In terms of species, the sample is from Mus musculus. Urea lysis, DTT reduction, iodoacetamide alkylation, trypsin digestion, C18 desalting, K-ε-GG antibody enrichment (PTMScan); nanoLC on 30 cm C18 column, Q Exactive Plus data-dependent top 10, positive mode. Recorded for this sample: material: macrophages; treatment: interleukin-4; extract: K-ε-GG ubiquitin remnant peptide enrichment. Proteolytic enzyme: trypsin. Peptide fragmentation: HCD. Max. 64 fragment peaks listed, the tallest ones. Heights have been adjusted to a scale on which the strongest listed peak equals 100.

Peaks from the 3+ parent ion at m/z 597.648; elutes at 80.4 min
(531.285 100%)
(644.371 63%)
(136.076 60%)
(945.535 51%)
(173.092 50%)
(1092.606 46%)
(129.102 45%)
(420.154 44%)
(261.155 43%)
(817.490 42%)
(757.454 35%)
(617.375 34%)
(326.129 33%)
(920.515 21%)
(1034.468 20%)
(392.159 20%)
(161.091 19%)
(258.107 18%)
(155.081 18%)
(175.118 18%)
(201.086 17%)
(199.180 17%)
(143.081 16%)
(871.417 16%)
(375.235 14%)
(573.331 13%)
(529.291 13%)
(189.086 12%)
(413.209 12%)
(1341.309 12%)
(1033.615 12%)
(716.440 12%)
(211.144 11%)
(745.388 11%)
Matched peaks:
| m/z | ion |
|---|---|
| 261.155 | y2 +NK |
| 531.285 | y5 +GNV |
| 644.371 | y6 +L |
| 757.454 | y7 +L |
| 920.515 | y8 +Y |
| 1033.615 | y9 +L |
| 745.388 | y13(2+) |
| 189.086 | b2 +ST |
| 871.417 | b8 |
| 1034.468 | b9 +Y |
| 129.102 | y1-H2O |
| 161.091 | a2 |
| 326.129 | int MGH |
| 136.076 | imm(Y) |
Candidate: STLMGHMLYLLGNVNK (confidence 0.99)
Modifications: none
Formula: C79H131N21O22S2
Matched intensity: 51%
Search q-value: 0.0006
Source protein: HBS1-like protein (Hbs1l, Q69ZS7)
Organism: Mus musculus